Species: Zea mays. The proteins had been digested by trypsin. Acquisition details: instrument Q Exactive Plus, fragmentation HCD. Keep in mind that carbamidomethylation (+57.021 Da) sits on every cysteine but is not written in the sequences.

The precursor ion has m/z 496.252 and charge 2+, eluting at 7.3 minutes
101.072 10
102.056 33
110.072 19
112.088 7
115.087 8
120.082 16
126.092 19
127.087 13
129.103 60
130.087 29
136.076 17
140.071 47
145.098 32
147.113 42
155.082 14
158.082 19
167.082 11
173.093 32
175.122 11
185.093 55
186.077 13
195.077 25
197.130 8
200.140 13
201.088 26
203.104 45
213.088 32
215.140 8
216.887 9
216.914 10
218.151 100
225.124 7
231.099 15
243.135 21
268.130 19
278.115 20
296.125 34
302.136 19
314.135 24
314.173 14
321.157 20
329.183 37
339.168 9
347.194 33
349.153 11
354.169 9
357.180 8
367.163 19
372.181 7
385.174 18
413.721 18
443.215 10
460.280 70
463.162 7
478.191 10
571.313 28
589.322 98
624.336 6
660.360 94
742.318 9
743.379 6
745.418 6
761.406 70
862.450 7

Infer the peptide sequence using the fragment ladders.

The precursor ion (m/z 496.252, charge 2+) has a neutral mass of 990.489 Da.

With water plus a proton (19.018) as the starting point, the y ladder from the C-terminus reads:
y1 147.113: +128.095 = K
y2 218.151: +71.038 = A
y3 347.194: +129.043 = E
y4 460.280: +113.086 = L/I
y5 589.322: +129.042 = E
y6 660.360: +71.038 = A
y7 761.406: +101.046 = T
y8 862.450: +101.044 = T
Whole peptide (MH+) minus the last y ion: 129.05 = E

Sequence matched: ETTAELEAK (theoretical mass 990.487 Da). The mass differences alone cannot distinguish L from I.

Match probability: 0.99
Peak assignments: 147.113 y1, 218.151 y2, 347.194 y3, 460.280 y4, 589.322 y5, 660.360 y6, 761.406 y7, 862.450 y8, 231.099 b2, 129.103 y1-H2O, 130.087 y1-NH3, 200.140 y2-H2O, 329.183 y3-H2O, 571.313 y5-H2O, 213.088 b2-H2O, 314.135 b3-H2O, 385.174 b4-H2O, 102.056 a1, 203.104 a2, 145.098 int TA-CO, 155.082 int TA-H2O, 173.093 int TA, 201.088 int AE, 215.140 int EL-CO, 225.124 int EL-H2O, 243.135 int EL, 302.136 int TAE, 314.173 int AEL, 354.169 int ELE-H2O, 372.181 int ELE, 443.215 int AELE